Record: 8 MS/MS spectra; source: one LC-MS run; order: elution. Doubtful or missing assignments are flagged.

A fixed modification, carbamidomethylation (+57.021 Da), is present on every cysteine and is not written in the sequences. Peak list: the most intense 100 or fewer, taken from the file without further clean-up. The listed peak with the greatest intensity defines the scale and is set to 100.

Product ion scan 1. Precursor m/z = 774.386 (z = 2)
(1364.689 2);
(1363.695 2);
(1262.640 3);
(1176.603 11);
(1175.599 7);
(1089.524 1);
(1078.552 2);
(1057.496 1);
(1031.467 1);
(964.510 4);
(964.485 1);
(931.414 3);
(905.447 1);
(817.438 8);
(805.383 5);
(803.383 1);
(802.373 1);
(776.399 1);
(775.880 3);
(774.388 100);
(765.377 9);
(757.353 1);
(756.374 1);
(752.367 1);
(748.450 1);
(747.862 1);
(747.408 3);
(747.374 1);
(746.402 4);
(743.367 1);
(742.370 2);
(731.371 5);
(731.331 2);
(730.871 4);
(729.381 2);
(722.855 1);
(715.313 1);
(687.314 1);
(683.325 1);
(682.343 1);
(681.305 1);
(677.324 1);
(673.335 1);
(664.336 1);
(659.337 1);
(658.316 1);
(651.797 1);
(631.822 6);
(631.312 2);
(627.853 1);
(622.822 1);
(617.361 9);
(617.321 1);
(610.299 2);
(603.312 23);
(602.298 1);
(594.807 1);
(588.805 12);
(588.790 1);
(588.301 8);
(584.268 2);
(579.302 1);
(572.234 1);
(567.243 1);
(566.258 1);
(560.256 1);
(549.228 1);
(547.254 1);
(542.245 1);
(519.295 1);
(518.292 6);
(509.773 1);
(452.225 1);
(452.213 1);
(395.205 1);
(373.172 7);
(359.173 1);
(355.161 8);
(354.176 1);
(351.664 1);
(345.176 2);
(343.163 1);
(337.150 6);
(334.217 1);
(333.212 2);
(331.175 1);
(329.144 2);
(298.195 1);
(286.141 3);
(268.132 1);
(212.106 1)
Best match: SPTSPNFAEVGQSVK, 99%
Bonds covered: 11 of 14 | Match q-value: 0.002 | Termini: one end was not made by the enzyme
Ions assigned: 268.13 b(3)-H2O | 286.14 b(3) | 333.21 y(3) | 334.22 y(3) iso1 | 345.18 a(4) | 355.16 b(4)-H2O | 359.17 int(PNF) | 373.17 b(4) | 452.21 b(5)-H2O | 518.29 y(5) | 519.30 y(5) iso1 | 566.26 b(6)-H2O | 567.24 b(6)-NH3 | 579.30 y(11)-H2O++ | 584.27 b(6) | 588.30 y(11)++ | 617.36 y(6) | 622.82 y(12)-H2O++ | 631.82 y(12)++ | 658.32 int(PNFAEV) | 673.34 y(13)-H2O++ | 682.34 y(13)++ | 729.38 y(7)-NH3 | 730.87 y(14)++ | 731.33 b(7) | 731.37 y(14)++ iso1 | 746.40 y(7) | 747.41 y(7) iso1 | 765.38 prec-H2O++ | 774.39 prec++ | 802.37 b(8) | 803.38 b(8) iso1 | 817.44 y(8) | 931.41 b(9) | 964.51 y(9) | 1078.55 y(10) | 1175.60 y(11) | 1262.64 y(12) | 1363.70 y(13) | 1364.69 y(13) iso1

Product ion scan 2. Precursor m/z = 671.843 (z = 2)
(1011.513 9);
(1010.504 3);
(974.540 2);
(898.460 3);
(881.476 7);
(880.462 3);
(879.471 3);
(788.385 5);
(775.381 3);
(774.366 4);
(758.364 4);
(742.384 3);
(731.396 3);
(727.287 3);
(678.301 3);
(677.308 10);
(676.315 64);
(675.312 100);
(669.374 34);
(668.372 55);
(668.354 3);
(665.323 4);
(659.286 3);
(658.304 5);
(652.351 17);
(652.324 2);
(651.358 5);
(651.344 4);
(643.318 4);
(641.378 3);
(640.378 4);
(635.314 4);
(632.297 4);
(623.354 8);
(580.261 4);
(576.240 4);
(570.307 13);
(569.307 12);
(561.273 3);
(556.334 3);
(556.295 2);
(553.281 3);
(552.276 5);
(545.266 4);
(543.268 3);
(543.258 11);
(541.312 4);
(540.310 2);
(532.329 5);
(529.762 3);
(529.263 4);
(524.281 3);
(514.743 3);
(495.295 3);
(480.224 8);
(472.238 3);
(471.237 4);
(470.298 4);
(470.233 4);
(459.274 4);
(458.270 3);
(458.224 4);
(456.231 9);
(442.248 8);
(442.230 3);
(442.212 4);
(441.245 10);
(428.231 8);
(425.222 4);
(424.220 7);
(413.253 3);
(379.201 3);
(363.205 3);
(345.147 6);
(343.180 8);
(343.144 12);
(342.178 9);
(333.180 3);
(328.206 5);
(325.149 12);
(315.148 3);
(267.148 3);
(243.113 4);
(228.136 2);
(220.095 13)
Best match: VQVNQVPGGMISN, 99%
Bonds covered: 7 of 12 | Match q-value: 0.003 | Termini: one end was not made by the enzyme
Ions assigned: 220.10 y(2) | 228.14 b(2) | 333.18 y(3) | 342.18 int(QVN) | 343.14 int(PGGM) | 413.25 a(4) | 424.22 b(4)-NH3 | 441.25 b(4) | 456.23 int(PGGMI) | 541.31 a(5) | 543.26 int(PGGMIS) | 552.28 b(5)-NH3 | 553.28 b(5)-NH3 iso1 | 569.31 b(5) | 640.38 a(6) | 641.38 a(6) iso1 | 651.34 b(6)-NH3 | 668.37 b(6) | 669.37 b(6) iso1 | 675.31 y(7) | 676.32 y(7) iso1 | 879.47 b(9) | 1010.50 b(10)

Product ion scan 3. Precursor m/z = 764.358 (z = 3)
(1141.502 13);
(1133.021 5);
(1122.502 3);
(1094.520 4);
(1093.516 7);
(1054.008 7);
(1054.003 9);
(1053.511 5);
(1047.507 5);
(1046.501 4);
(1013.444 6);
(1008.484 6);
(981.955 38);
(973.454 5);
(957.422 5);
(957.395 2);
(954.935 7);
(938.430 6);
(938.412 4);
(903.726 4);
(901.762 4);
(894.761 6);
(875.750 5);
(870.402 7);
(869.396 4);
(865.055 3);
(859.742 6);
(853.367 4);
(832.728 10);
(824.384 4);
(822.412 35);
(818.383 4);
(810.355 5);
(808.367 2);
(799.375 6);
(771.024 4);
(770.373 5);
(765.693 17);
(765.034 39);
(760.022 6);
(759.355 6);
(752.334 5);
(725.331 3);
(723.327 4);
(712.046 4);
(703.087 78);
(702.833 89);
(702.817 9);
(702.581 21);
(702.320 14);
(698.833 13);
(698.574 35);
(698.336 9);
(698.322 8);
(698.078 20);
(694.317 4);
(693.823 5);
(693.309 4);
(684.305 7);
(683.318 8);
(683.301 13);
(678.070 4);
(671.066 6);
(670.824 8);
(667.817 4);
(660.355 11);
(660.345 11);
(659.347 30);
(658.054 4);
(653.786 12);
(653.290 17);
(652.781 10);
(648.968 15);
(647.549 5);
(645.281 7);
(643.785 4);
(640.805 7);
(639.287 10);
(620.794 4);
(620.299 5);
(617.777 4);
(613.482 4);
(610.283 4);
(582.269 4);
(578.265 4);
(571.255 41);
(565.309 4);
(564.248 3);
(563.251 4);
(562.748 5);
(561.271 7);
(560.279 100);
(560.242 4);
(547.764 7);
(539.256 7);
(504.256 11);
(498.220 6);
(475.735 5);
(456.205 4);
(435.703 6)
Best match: NAHSATTWSGQYVGGAEARINT, 35%; alternatively another sequence or form, 65%
Ions assigned: 498.22 b(10)-H2O++ | 562.75 b(11)-NH3++ | 563.25 b(11)-NH3++ iso1 | 571.26 b(11)++ | 582.27 b(6) | 643.79 b(12)-H2O++ | 652.78 b(12)++ | 683.32 b(7) | 693.31 b(13)-H2O++ | 693.82 b(13)-NH3++ | 702.32 b(13)++ | 702.82 b(13)++ iso1 | 759.36 b(15)++ | 869.40 b(8) | 938.41 b(9)-H2O | 1013.44 b(10) | 1053.51 y(20)++ | 1054.01 y(20)++ iso1 | 1141.50 b(11)

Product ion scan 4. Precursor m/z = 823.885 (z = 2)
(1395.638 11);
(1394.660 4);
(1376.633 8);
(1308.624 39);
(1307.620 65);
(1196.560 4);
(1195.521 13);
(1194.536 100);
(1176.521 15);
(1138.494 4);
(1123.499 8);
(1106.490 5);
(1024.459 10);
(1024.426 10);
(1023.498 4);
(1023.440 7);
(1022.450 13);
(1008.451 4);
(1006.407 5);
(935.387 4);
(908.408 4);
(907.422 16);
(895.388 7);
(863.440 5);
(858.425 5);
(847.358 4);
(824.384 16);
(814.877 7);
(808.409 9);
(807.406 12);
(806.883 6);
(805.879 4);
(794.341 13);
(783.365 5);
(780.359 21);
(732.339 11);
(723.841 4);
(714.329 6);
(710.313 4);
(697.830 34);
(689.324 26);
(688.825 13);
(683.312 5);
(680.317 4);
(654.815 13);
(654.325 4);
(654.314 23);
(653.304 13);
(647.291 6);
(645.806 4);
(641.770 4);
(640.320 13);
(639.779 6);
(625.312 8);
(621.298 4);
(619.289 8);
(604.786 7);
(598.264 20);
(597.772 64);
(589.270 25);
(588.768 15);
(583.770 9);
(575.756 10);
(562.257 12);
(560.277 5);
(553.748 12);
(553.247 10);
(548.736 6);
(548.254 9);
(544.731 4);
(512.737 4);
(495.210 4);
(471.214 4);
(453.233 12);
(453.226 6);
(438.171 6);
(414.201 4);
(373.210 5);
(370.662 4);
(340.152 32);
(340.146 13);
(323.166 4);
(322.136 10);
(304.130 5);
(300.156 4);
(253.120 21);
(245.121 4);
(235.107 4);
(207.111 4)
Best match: AVENGADHIDTAISSF, 99%
Bonds covered: 10 of 15 | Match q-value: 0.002 | Termini: one end was not made by the enzyme
Ions assigned: 235.11 y(2)-H2O | 253.12 y(2) | 300.16 b(3) | 322.14 y(3)-H2O | 340.15 y(3) | 373.21 int(TAIS) | 414.20 b(4) | 453.23 y(4) | 471.21 b(5) | 553.25 b(11)-H2O++ | 553.75 b(11)-H2O++ iso1 | 562.26 b(11)++ | 588.77 b(12)-H2O++ | 597.77 b(12)++ | 625.31 y(6) | 645.81 b(13)-NH3++ | 654.31 b(13)++ | 654.82 b(13)++ iso1 | 688.83 b(14)-H2O++ | 689.32 b(14)-NH3++ | 697.83 b(14)++ | 732.34 b(15)-H2O++ | 794.34 b(8) | 814.88 prec-H2O++ | 907.42 b(9) | 1022.45 b(10) | 1123.50 b(11) | 1176.52 b(12)-H2O | 1194.54 b(12) | 1307.62 b(13) | 1308.62 b(13) iso1 | 1376.63 b(14)-H2O | 1394.66 b(14)

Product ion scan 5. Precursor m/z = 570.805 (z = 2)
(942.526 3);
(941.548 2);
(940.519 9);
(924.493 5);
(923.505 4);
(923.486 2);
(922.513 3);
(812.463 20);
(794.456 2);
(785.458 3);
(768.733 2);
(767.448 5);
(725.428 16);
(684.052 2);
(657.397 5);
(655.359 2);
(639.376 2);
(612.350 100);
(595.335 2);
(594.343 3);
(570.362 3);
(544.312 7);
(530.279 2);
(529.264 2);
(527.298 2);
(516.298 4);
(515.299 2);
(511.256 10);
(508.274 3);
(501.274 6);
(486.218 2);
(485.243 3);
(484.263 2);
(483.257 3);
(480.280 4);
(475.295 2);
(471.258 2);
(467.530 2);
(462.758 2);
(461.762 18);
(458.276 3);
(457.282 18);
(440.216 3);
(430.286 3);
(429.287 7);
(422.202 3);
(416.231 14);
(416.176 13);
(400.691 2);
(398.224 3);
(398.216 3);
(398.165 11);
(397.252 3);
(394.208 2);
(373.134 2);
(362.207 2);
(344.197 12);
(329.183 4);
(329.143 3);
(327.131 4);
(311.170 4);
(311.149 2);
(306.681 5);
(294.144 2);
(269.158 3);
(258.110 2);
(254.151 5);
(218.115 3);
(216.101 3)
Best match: AEQSLPVFIH, 99%
Bonds covered: 7 of 9 | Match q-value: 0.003 | Termini: one end was not made by the enzyme
Ions assigned: 269.16 y(2) | 306.68 y(5)++ | 311.17 int(QSL-H2O) | 329.14 b(3) | 329.18 int(QSL) | 344.20 int(PVF) | 398.17 b(4)-H2O | 398.22 y(3)-H2O | 416.18 b(4) | 416.23 y(3) | 457.28 int(LPVF) | 461.76 y(8)-H2O++ | 511.26 b(5)-H2O | 515.30 y(4) | 529.26 b(5) | 612.35 y(5) | 725.43 y(6) | 794.46 y(7)-H2O | 812.46 y(7) | 922.51 y(8)-H2O | 923.51 y(8)-NH3 | 940.52 y(8)

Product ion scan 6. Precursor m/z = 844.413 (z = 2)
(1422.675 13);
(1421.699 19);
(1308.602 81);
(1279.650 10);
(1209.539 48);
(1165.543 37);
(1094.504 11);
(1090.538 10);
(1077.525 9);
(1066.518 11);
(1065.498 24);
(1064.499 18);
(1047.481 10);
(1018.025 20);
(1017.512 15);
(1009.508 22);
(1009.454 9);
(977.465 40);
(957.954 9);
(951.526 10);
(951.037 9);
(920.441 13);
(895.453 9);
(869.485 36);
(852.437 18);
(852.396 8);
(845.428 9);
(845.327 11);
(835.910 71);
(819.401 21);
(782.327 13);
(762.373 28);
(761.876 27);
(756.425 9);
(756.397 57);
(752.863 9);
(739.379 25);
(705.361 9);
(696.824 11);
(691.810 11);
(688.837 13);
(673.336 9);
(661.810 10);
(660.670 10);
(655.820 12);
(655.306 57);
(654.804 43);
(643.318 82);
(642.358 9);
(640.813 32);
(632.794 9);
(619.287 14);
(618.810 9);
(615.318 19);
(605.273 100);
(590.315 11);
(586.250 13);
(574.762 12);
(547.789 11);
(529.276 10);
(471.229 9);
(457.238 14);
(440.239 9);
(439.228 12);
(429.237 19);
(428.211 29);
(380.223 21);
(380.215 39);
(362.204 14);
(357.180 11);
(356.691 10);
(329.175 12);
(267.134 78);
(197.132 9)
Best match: ADIGALAHSEEDVLTF, 99%
Bonds covered: 8 of 15 | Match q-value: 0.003 | Termini: one end was not made by the enzyme
Ions assigned: 267.13 y(2) | 357.18 b(4) | 362.20 y(3)-H2O | 380.22 y(3) | 428.21 b(5) | 429.24 int(DVLT) | 605.27 b(12)++ | 654.80 b(13)++ | 655.31 b(13)++ iso1 | 752.86 b(15)-H2O++ | 761.88 b(15)++ | 762.37 b(15)++ iso1 | 835.91 prec-NH3++ | 852.40 y(7) | 1066.52 a(11) | 1094.50 b(11) | 1209.54 b(12) | 1308.60 b(13) | 1421.70 b(14)

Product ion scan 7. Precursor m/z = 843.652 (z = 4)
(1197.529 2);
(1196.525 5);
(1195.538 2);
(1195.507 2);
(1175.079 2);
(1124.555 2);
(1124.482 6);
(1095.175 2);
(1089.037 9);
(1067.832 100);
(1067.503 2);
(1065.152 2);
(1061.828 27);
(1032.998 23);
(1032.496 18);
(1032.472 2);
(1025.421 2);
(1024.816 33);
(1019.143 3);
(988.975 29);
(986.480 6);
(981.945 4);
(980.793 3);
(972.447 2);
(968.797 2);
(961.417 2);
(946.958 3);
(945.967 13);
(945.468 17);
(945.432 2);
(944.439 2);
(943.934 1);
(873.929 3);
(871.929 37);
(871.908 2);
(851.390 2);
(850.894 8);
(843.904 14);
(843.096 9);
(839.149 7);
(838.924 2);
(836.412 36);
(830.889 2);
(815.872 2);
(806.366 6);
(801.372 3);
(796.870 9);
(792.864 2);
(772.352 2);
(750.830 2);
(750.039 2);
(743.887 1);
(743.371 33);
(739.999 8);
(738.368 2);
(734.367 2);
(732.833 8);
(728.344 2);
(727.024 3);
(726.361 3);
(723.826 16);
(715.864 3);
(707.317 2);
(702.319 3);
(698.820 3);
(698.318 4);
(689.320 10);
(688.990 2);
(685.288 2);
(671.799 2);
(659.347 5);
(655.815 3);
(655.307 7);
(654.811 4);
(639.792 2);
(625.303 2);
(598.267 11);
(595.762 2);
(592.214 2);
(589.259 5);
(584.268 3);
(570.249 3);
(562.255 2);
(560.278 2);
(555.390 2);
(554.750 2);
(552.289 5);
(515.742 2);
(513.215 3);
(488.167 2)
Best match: AVEN[Deamidated]GADHIDTAISSFAWGTSHPGTESMVAALK, 75%; alternatively another sequence or form, 25%
Ions assigned: 552.29 y(11)++ | 589.26 b(12)-H2O++ | 598.27 b(12)++ | 654.81 b(13)++ | 689.32 b(14)-H2O++ | 698.32 b(14)++ | 698.82 b(14)++ iso1 | 726.36 y(21)+++ | 732.83 b(15)-H2O++ | 734.37 y(15)-H2O++ | 743.37 y(15)++ | 750.04 y(22)+++ | 806.37 b(16)-H2O++ | 836.41 y(16)++ | 839.15 prec-H2O++++ | 850.89 b(17)++ | 851.39 b(17)++ iso1 | 871.93 y(17)++ | 943.93 b(18)++ | 944.44 b(18)++ iso1 | 945.47 y(18)++ | 945.97 y(18)++ iso1 | 972.45 b(19)++ | 986.48 y(29)+++ | 988.98 y(19)++ | 1024.82 y(30)+++ | 1032.50 y(20)++ | 1033.00 y(20)++ iso1 | 1067.83 y(31)+++ | 1089.04 y(21)++ | 1124.48 b(11) | 1124.56 y(22)++ | 1175.08 y(23)++ | 1195.51 b(12)

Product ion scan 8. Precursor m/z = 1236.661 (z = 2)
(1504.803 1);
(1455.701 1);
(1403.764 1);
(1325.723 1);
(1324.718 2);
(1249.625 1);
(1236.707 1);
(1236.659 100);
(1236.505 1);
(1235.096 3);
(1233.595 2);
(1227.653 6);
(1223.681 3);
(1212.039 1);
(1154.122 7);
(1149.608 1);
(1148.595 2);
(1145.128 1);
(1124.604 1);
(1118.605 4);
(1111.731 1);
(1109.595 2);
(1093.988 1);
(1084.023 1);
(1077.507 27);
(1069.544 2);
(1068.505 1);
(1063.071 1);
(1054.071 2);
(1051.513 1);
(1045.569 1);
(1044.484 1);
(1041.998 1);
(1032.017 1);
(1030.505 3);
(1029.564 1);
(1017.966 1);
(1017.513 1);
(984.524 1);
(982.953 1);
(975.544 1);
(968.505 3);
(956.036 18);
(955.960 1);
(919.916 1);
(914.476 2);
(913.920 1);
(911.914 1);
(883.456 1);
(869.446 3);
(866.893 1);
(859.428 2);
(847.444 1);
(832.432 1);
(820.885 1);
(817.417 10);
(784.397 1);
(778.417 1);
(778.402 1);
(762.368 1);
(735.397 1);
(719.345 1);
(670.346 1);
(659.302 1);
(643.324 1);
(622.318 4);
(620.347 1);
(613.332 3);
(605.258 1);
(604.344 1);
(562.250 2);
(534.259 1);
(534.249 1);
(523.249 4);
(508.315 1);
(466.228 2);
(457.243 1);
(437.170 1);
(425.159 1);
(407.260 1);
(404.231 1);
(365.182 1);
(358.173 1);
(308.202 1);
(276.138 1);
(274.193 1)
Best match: VREDLGFPPLVTPTSQIVGTQAF, 99%
Bonds covered: 14 of 22 | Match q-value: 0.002 | Termini: one end was not made by the enzyme
Ions assigned: 358.17 int(GTQA) | 365.18 y(3) | 466.23 y(4) | 508.32 int(PPLVT) | 523.25 y(5) | 613.33 b(5) | 622.32 y(6) | 670.35 b(6) | 735.40 y(7) | 817.42 b(7) | 869.45 b(16)++ | 914.48 b(8) | 975.54 b(18)++ | 1045.57 b(20)-H2O++ | 1109.60 b(21)-H2O++ | 1118.61 b(21)++ | 1124.60 b(10) | 1145.13 b(22)-H2O++ | 1148.60 y(11) | 1149.61 y(11) iso1 | 1154.12 b(22)++ | 1223.68 b(11) | 1227.65 prec-H2O++ | 1236.66 prec++ | 1249.63 y(12) | 1324.72 b(12) | 1325.72 b(12) iso1 | 1403.76 b(13)-H2O | 1504.80 b(14)-H2O

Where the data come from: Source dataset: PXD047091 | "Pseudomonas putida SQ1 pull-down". The sample comes from Pseudomonas putida. Activity-based protein profiling of sulfoquinovosidase-related enzymes in Pseudomonas putida SQ1 grown on sulfoquinovose. Cell lysates were labelled with activity-based probe 3 or treated with DMSO, then biotinylated proteins were enriched on streptavidin beads and identified by LC-MS/MS, in biological triplicate. Lysates labelled with 10 µM ABP3 or DMSO (37 °C, 2 h), reduced/alkylated, precipitated, streptavidin pull-down, on-bead trypsin digest; EvoSep One 100SPD, 8 cm column, DDA on Bruker timsTOF HT. Sample conditions: strain: SQ1; material: cell lysate; medium: sulfoquinovose; extract: streptavidin pull-down, on-bead digest. The proteins were cleaved with trypsin. What were the spectra measured on? Bruker Daltonics timsTOF series.